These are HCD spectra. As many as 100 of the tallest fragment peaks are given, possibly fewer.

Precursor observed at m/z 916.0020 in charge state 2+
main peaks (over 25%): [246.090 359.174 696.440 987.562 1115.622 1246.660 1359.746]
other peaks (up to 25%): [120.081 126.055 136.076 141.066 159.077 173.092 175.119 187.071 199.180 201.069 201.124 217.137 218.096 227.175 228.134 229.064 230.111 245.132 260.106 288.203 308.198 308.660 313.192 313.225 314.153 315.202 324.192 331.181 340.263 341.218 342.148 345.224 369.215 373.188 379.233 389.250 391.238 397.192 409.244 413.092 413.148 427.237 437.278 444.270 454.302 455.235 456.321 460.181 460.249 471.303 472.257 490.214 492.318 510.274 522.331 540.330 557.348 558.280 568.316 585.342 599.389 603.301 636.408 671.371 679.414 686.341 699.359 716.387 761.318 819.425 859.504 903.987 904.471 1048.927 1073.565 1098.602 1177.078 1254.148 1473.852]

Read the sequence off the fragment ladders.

Precursor record: m/z 916.0020 | charge 2+ | neutral mass 1829.989 Da.

Series: y; read from: C-terminus; start: water plus a proton (19.018):
y1 175.119: +156.101 = R
y2 288.203: +113.084 = L/I
y3 389.250: +101.047 = T
y5 599.389: +210.139 = a gap that could be L/I + P
y6 696.440: +97.051 = P
y7 859.504: +163.064 = Y
y? 987.562: +128.058 = a gap that could be Q, or A + G
y? 1115.622: +128.060 = Q
y? 1246.660: +131.038 = M
y? 1359.746: +113.086 = L/I
MH+ - last y ion: 471.25 = unidentified residues

With a proton (1.007) as the starting point, the b ladder from the N-terminus reads:
b2 246.090: +245.083 = a gap that could be M + N
b3 359.174: +113.084 = L/I
b4 472.257: +113.083 = L/I
b5 585.342: +113.085 = L/I
b6 716.387: +131.045 = M

These steps get as far as <gap 245.083>LLLMQ<gap 128.058>YP<gap 210.139>TLR, leaving the gaps open. Mass does not tell L from I, so L stands for either.

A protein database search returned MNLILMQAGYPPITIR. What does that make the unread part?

MN weighs 245.083, for the gap of 245.083.
AG weighs 128.059, for the gap of 128.058.
PI weighs 210.137, for the gap of 210.139.
Calculated mass 1829.990 Da; observed 1829.989 Da.

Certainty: very high
Ions assigned: y6 696.440, b3 359.174, b2 246.090, y9 987.562, y12 1359.746, y11 1246.660, y10 1115.622, y3 389.250, b4 472.257, y7 859.504, internal NLI 341.218, y1 175.119, y6-NH3 679.414, b5 585.342, internal LI 227.175, b5-NH3 568.316, internal NLIL 454.302, internal NL 228.134, y5 599.389, y2 288.203, y10-NH3 1098.602, b4-NH3 455.235, immonium Y 136.076, a3 331.181, internal LI-CO 199.180, b6 716.387, b2-NH3 229.064, a5 557.348, b3-NH3 342.148, internal LMQ 373.188, b6-NH3 699.359, internal PPI 308.198, internal PPIT 409.244, internal MQ 260.106, internal PPITI 522.331, internal LM-CO 217.137, y12-H2O++ 671.371, internal LM 245.132, internal LILM 471.303, a2 218.096